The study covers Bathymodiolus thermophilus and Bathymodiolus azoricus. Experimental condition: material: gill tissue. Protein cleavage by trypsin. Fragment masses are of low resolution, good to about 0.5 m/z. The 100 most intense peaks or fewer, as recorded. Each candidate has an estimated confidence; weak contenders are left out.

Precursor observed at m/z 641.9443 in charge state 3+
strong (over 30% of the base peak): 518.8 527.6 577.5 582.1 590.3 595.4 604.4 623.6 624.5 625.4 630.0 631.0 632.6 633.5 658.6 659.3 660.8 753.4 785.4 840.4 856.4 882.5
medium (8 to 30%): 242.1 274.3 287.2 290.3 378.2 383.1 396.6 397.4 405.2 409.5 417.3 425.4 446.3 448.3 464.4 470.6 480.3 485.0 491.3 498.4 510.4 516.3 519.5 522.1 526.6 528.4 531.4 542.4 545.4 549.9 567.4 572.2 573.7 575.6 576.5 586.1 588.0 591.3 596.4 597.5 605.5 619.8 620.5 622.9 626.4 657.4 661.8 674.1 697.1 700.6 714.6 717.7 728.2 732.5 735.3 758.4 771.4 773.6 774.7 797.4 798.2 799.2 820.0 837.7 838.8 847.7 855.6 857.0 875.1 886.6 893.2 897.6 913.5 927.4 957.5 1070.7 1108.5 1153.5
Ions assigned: y(2) at 290.3; y(3) at 405.2; y(8)^2+ at 464.4; b(4) at 491.3; y(5)-H2O at 572.2; b(10)-H2O^2+ at 577.5; y(5) at 590.3; y(5) 13C at 591.3; y(10)^2+ at 595.4; b(5) at 604.4; y(11)^2+ at 660.8; b(6) or y(6)-H2O at 735.3; y(6) at 753.4; y(7) at 840.4; b(7) at 882.5; y(8) at 927.4; b(10)-H2O at 1153.5
Match: NVNYIMFDSSYGQDDR
Reliability: 99%
Modified residues: none
Calculated mass: 1922.8105 Da
Mass error: +0.3 ppm
Backbone bonds with an ion: 10 of 15
Residues the ladder does not order: N1-Y4, G12-Q13, D15-R16